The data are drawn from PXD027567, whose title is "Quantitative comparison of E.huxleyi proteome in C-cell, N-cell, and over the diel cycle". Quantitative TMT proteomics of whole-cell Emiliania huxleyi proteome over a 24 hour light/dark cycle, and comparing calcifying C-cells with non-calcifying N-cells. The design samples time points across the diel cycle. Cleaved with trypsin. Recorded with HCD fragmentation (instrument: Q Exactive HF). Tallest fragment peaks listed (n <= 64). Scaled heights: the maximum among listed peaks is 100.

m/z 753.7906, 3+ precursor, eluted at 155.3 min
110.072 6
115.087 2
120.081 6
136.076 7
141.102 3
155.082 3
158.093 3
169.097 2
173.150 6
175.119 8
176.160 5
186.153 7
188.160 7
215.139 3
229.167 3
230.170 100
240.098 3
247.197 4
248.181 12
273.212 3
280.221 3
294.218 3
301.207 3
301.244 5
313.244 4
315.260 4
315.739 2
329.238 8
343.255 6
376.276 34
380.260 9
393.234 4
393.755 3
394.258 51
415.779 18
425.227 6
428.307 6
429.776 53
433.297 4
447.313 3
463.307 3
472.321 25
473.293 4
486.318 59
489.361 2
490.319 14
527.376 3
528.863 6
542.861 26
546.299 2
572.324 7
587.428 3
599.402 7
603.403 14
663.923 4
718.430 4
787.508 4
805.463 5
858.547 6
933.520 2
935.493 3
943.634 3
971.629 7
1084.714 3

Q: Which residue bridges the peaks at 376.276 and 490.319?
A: It works out to 114.043, which fits asparagine (N) (residue mass 114.043).

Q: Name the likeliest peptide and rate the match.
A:
* (+229.16)-K(+229.16)AEALLLEQSDLNK(+229.16) | confident

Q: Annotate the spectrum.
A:
whole tag	230.170
b1^2+	294.218
y1	376.276
b3^2+	394.258
b4^2+	429.776
y2-NH3	473.293
b5^2+	486.318
y2	490.319
b6^2+	542.861
b1	587.428
b7^2+	599.402
y3	603.403
b8^2+	663.923
y4	718.430
b3	787.508
y5	805.463
b4	858.547
y6	933.520
a5	943.634
b5	971.629
b6	1084.714

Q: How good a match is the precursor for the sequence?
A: The theoretical value, m/z 753.7891, yields a relative error of +2.0 ppm.

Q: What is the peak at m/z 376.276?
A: It is y1 at m/z 376.276: the last residue (K), charge 1+.